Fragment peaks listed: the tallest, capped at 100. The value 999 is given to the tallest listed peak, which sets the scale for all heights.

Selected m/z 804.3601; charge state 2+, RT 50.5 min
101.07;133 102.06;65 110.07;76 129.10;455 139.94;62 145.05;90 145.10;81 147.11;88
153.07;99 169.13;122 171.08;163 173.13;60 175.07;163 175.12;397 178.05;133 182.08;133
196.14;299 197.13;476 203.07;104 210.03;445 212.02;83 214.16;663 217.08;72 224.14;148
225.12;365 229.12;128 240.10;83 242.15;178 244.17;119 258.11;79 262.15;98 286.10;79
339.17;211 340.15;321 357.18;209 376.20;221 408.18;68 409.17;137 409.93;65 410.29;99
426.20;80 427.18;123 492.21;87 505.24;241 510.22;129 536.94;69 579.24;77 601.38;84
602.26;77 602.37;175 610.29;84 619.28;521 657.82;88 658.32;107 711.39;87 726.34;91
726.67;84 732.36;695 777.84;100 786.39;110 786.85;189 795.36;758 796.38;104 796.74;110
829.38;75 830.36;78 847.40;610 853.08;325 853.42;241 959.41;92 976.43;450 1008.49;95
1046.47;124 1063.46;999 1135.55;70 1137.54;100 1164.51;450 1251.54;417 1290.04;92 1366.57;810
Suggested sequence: QLDSTSEDLNENSR
How sure: firm
Mods: none
Formula: C62H102N20O30
Theoretical neutral mass: 1606.7071 Da
Matched intensity: 61%
Bonds covered: 12 of 13
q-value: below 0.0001
From protein: Centrosomal protein of 135 kDa (DPMN_109726, A0A9D4QM92)
Precursor neutral mass: 1606.706 Da
Peak identities: y9 at 1063.46, y12 at 1366.57, precursor-H2O++ at 795.36, y6 at 732.36, a2 at 214.16, y7 at 847.40, y5 at 619.28, y8 at 976.43, y10 at 1164.51, y11 at 1251.54, y1 at 175.12, b2-NH3 at 225.12, b3-NH3 at 340.15, y4 at 505.24, y3 at 376.20, b3-H2O at 339.17, b3 at 357.18, b2 at 242.15, int(DS-CO) at 175.07, b2-H2O at 224.14, a1 at 101.07, int(LD) at 229.12, b4-NH3 at 427.18, int(DS) at 203.07, y2 at 262.15, y8-NH3 at 959.41, b4-H2O at 426.20, y7-NH3 at 830.36, y5-NH3 at 602.26, y7-H2O at 829.38, int(SE) at 217.08, imm. E at 102.06

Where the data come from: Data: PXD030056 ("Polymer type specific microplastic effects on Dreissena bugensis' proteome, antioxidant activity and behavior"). The biological source of the sample is Dreissena rostriformis bugensis. Recorded for this sample: material: digestive gland. The sample was digested using trypsin. Measurements were performed with Q Exactive HF-X as the instrument.